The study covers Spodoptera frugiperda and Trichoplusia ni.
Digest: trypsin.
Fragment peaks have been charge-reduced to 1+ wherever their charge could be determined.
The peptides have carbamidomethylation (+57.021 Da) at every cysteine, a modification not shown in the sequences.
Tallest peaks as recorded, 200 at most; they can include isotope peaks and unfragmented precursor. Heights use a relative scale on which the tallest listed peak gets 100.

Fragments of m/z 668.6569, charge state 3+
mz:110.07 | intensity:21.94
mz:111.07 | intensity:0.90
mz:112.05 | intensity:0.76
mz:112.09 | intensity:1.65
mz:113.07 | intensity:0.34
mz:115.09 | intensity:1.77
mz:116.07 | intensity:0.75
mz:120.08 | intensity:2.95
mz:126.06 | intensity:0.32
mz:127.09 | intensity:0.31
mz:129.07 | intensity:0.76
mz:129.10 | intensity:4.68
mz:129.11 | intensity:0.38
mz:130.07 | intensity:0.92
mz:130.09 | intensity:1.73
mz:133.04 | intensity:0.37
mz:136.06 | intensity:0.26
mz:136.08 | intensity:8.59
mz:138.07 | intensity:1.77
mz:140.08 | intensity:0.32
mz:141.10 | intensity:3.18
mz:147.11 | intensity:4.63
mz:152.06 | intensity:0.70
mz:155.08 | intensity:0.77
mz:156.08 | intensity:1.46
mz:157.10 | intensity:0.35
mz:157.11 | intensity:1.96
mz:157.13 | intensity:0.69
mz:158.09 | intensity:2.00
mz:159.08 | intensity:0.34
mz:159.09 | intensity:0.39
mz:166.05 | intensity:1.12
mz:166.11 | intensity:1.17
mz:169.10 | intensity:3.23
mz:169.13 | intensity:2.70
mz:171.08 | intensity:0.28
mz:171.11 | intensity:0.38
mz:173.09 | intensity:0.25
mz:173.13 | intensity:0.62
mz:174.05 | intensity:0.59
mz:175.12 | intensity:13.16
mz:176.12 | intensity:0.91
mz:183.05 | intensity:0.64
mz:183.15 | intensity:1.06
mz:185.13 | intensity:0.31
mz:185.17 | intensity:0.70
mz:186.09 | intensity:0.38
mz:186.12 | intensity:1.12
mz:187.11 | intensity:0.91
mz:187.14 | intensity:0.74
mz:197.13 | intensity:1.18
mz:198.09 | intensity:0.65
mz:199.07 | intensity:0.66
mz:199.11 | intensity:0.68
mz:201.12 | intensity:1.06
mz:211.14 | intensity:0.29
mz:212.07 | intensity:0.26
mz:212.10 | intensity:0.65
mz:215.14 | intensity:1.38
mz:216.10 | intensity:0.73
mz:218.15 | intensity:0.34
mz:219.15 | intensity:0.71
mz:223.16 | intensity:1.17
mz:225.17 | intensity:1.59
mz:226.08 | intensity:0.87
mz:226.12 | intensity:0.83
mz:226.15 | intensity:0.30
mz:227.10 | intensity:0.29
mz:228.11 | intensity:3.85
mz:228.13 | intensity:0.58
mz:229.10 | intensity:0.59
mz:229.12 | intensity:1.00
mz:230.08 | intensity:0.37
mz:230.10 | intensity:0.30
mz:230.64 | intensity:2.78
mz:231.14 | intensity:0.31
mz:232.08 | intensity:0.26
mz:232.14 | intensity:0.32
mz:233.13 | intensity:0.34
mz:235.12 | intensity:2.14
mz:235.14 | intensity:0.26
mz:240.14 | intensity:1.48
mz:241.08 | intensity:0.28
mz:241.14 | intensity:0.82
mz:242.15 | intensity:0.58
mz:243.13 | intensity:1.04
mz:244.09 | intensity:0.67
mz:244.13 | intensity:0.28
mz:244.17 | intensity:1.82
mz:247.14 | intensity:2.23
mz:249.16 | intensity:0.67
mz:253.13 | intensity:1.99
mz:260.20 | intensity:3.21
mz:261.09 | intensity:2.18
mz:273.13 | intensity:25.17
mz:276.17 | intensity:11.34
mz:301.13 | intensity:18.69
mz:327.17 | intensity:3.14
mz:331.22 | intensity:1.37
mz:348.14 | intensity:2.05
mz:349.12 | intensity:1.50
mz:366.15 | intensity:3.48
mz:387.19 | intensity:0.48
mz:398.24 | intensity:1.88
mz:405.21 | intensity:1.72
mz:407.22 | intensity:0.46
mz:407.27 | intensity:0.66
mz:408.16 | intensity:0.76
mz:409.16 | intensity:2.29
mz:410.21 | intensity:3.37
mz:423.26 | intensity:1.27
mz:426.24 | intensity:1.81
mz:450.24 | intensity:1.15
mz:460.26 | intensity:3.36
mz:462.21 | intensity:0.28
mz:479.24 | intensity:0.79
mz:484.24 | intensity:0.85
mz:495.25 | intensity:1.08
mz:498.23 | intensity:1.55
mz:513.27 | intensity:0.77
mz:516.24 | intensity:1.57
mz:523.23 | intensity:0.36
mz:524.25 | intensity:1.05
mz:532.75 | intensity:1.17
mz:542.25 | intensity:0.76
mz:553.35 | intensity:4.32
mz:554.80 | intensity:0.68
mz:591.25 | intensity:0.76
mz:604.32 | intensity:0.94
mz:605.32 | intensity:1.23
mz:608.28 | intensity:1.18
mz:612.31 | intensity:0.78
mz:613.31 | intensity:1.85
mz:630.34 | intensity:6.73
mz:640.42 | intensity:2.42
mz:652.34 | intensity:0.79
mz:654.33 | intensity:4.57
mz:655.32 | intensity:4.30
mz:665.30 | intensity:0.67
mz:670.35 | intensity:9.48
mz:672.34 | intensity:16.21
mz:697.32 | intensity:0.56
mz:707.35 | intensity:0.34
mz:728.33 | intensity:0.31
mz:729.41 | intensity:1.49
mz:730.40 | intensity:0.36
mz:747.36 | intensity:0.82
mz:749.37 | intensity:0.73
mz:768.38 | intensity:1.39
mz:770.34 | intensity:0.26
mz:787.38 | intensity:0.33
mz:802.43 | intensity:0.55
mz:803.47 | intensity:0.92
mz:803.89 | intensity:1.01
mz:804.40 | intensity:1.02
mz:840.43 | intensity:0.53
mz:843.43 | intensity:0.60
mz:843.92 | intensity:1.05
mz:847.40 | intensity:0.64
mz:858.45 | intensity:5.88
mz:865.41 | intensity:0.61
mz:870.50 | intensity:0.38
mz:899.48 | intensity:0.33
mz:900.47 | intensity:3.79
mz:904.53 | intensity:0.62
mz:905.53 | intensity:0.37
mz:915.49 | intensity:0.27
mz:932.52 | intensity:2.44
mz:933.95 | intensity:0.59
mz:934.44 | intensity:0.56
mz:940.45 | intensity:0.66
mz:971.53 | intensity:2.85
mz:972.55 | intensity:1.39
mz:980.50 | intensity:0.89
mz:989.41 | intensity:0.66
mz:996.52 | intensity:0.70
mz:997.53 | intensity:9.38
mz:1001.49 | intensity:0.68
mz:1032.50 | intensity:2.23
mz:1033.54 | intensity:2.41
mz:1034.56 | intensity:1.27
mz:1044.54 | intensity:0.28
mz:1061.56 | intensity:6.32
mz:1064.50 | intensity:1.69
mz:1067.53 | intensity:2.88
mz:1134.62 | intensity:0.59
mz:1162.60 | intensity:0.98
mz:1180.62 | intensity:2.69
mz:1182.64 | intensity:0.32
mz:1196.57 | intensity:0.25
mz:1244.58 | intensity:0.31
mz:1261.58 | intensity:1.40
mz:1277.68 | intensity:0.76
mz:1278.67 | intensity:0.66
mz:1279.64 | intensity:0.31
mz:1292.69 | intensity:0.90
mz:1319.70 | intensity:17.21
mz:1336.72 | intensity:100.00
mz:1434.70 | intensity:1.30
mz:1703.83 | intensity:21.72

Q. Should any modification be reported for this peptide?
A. Nope.

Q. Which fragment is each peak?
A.
- imm. H, 110.07
- imm. H iso1, 111.07
- imm. R-NH3, 112.09
- imm. R, 129.11
- imm. Y, 136.08
- y1-H2O, 157.11
- y1-NH3, 158.09
- y2++, 166.11
- y1, 175.12
- y1 iso1, 176.12
- internal GVS-H2O, 226.12
- y3++, 230.64
- y3++ iso1, 231.14
- internal AGL, 242.15
- internal GVS, 244.13
- a2, 273.13
- b2, 301.13
- internal PATG, 327.17
- y2, 331.22
- internal PATGV, 426.24
- y3, 460.26
- y8++, 479.24
- internal PDER, 498.23
- internal PATGVS, 513.27
- b10++, 524.25
- y5-H2O, 654.33
- y5, 672.34
- y14++, 768.38
- y6-NH3, 770.34
- y15++, 803.89
- y15++ iso1, 804.40
- y16-NH3++, 843.92
- y17++, 933.95
- y8-NH3, 940.45
- y11-NH3, 1261.58
- y13, 1434.70
- y16, 1703.83

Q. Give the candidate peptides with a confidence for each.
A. HYPATGVSYAGLDPDERR
Estimated probability: 0.99

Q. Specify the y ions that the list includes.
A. y1, y2, y3, y5, y8, y13, y14, y15, y16 and y17.